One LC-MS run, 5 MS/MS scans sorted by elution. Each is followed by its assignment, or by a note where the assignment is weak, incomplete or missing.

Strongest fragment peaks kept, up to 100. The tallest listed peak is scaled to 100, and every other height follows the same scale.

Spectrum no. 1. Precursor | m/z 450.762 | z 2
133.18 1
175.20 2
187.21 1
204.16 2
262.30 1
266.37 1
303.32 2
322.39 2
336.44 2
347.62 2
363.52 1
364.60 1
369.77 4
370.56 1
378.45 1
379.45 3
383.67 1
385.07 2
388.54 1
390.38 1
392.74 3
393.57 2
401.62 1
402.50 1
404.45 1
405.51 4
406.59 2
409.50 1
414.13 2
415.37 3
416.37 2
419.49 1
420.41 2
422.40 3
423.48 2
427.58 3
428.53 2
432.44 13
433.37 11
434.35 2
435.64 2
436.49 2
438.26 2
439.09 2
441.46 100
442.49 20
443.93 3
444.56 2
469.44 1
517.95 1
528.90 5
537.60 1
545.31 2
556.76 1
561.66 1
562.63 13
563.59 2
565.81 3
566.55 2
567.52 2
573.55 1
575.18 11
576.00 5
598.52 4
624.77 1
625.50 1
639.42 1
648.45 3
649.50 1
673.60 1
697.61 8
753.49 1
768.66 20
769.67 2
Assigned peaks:
y2+	204.16
y4+	432.44
b6+	598.52
b7+	697.61
b8+	768.66
b8+ iso1	769.67
Putative IDs:
- AGVKLEVAN, secure, 99%
Observed mass: 899.509 Da; Order not fixed by the main ion series: A1-L5

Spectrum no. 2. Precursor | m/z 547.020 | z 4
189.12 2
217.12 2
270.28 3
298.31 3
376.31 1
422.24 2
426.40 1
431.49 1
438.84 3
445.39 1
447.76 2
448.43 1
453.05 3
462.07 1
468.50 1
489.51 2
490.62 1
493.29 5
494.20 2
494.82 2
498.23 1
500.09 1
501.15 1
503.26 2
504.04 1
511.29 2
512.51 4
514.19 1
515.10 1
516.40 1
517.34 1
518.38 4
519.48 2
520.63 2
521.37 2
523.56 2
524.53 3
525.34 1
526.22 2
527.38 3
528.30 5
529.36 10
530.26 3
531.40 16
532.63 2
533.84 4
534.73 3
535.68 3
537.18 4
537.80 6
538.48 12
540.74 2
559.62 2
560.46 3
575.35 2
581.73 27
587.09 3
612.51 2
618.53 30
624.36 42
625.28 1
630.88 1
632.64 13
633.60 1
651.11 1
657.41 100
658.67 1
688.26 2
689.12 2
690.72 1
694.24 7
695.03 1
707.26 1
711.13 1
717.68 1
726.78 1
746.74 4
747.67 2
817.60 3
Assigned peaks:
y5+	560.46
y6+	688.26
y10++	581.73
y11++	632.64
y12++	689.12
y16+++	624.36
y17+++	657.41
b2+	217.12
b6+	694.24
b9++	512.51
a2+	189.12
a5+	529.36
Putative IDs:
- DTVQIHDITGKDC[+71.0371]QDIANK, probable, 85%
- another sequence or form, outside chance, 15%
Observed mass: 2184.051 Da; Order not fixed by the main ion series: D1-T2, Q4-H6, G10-C13, D15-K19

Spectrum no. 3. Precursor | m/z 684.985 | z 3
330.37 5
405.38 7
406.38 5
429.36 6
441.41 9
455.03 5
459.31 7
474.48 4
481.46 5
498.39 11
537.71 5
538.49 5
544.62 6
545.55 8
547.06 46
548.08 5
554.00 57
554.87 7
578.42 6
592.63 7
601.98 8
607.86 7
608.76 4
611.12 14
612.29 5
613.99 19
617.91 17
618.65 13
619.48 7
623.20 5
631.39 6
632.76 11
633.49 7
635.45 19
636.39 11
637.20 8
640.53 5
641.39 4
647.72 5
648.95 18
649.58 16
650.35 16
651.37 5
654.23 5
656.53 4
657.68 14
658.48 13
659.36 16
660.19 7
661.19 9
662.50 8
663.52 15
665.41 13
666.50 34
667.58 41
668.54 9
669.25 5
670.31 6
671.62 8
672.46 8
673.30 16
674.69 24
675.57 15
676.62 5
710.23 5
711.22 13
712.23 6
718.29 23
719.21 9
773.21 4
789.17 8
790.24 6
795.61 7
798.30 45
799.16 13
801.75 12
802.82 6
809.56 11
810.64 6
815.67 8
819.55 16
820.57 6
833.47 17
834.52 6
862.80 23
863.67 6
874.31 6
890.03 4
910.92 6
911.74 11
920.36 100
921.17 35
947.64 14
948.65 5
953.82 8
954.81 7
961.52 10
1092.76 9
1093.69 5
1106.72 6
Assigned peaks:
y5+	578.42
y6+	635.45
y9++	498.39
y10++	547.06
y11++	617.91
y12++	674.69
y13++	718.29
y14++	798.30
y15++	862.80
y16++	920.36
b8+	961.52
b17++	953.82
Putative IDs:
- DVDEC[+57.0215]SLK[+14.0157]PSIC[+57.0215]GTAVC[+57.0215]K, favoured, 65%
- DVDE[+14.0157]C[+57.0215]SLKPSIC[+57.0215]GTAVC[+57.0215]K, outside chance, 5%
- another sequence or form, outside chance, 30%
Too few site-determining ions to place the modification firmly.
Observed mass: 2051.933 Da

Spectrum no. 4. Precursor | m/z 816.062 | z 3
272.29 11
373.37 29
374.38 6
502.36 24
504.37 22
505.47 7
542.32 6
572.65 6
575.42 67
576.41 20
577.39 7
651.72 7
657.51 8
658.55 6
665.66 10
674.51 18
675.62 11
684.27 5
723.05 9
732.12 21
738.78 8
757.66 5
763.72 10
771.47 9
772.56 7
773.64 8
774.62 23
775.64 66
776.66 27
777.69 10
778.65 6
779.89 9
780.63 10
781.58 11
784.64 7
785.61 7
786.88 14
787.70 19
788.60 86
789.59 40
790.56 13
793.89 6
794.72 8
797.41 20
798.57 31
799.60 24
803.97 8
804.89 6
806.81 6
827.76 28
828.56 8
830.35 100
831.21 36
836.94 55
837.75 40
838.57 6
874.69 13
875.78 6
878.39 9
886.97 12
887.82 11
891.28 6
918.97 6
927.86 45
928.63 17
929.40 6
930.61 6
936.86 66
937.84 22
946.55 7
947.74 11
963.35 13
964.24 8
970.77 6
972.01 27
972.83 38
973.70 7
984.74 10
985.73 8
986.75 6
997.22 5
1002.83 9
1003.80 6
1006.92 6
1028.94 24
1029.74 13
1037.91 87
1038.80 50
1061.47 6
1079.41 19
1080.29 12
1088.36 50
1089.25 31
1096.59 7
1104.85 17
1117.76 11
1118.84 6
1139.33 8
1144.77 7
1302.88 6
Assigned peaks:
y2+	272.29
y3+	373.37
y4+	504.37
y5+	575.42
y6+	674.51
y7+	775.64
y8+	874.69
y10+	1117.76
y12+	1302.88
y13++	732.12
y14++	781.58
y15++	830.35
b6+	788.60
b9+	1144.77
b11++	665.66
b13++	786.88
b16++	936.86
b17++	972.01
b18++	1037.91
b19++	1088.36
b6-NH3+	771.47
b12++ or y13-H2O++	723.05
b8+ or y9-H2O+	984.74
y3+ iso1	374.38
y4+ iso1	505.47
y5+ iso1	576.41
y7+ iso1	776.66
b6+ iso1	789.59
y8+ iso1	875.78
y10+ iso1	1118.84
Putative IDs:
- RQEC[+71.0371]SIPVC[+57.0215]GQDQVTVAMTPR, favoured, 70%
- another sequence or form, outside chance, 30%
Observed mass: 2445.164 Da

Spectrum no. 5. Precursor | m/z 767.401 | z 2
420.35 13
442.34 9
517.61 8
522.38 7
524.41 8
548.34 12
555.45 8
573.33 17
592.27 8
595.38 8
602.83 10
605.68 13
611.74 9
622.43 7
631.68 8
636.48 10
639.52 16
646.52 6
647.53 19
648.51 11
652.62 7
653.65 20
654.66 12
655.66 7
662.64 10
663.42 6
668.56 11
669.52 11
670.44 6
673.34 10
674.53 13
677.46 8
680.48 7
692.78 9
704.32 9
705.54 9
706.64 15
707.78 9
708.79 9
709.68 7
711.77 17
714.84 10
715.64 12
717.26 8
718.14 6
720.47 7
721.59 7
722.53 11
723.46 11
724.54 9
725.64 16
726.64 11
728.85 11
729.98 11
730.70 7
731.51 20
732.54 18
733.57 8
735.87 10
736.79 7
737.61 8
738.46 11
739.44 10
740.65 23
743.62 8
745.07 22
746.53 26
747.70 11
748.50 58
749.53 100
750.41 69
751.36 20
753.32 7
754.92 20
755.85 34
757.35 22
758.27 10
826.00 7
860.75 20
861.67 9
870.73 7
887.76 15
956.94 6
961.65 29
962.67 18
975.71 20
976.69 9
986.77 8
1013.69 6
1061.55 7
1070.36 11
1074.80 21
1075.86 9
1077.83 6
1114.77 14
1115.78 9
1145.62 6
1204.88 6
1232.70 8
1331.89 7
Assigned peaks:
y4+	420.35
y5+	548.34
y6+	647.53
y7+	746.53
y8+	860.75
y9+	961.65
y10+	1074.80
y12+	1232.70
b6+	573.33
b7+	674.53
b9+	887.76
b10+	986.77
b11+	1114.77
b5-H2O+	442.34
b6-H2O+	555.45
b9-NH3+	870.73
a7+	646.52
y7+ iso1	747.70
y8+ iso1	861.67
y9+ iso1	962.67
y10+ iso1	1075.86
b11+ iso1	1115.78
Putative IDs:
- GMLSAITNVVQN[+0.9840]TGK, probable, 90%
- GMLSAITNVVQ[+0.9840]NTGK, outside chance, 5%
Too few site-determining ions to place the modification firmly.
Observed mass: 1532.787 Da; Order not fixed by the main ion series: G1-L3, S4-A5, N12-K15

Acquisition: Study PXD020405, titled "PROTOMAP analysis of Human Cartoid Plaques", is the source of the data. Material from Homo sapiens was analysed. The sample: material: carotid atherosclerotic plaque tissue; clinical group: carotid atherosclerosis; method: SDS-PAGE in-gel tryptic digest, label-free LC-MS/MS; fraction: gel band 6. Proteolytic enzyme: trypsin. For these spectra the fragmentation method was CID. The fragment scans are low resolution (about ±0.5 m/z).